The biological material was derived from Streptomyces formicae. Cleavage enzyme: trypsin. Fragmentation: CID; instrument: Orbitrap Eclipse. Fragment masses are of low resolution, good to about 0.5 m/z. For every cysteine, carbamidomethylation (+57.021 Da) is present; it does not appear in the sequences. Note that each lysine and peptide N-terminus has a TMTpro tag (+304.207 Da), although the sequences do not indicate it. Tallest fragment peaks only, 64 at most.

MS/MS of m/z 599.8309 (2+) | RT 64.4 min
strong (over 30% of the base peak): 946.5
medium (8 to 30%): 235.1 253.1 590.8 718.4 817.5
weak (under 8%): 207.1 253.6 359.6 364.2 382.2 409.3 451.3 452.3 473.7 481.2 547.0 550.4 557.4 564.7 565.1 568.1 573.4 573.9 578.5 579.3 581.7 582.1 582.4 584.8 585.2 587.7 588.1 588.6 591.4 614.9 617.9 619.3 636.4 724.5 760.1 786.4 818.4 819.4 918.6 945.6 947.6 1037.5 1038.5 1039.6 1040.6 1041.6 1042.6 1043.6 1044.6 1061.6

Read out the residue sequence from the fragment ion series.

The precursor at m/z 599.8309, charge 2+, has a neutral mass of 1197.647 Da.

b ladder (N-terminus first), start = proton (1.007):
b? 619.3: +618.3 = a gap consistent with Q + W, after taking off the terminal +304.21
b? 718.4: +99.1 = V
b? 817.5: +99.1 = V
b? 946.5: +129.0 = E
b? 1043.6: +97.1 = P
Subtract the last b ion from the whole peptide (MH+, less water): 137.0 = H

Sequence with mass gaps: [gap 618.3]VVEPH.

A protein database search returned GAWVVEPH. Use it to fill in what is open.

618.3 = (+304.21)-GAW (calculated 618.345)
Calculated mass 1197.647 Da; observed 1197.647 Da.

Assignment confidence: 0.99
Ion assignments:
y2-H2O: 235.1
y2: 253.1
y3-H2O: 364.2
y3: 382.2
precursor-H2O++: 590.8
a3: 591.4
b3: 619.3
b4: 718.4
b5: 817.5
b5 M+1: 818.4
b6: 946.5
b6 M+1: 947.6
b7: 1043.6
b7 M+1: 1044.6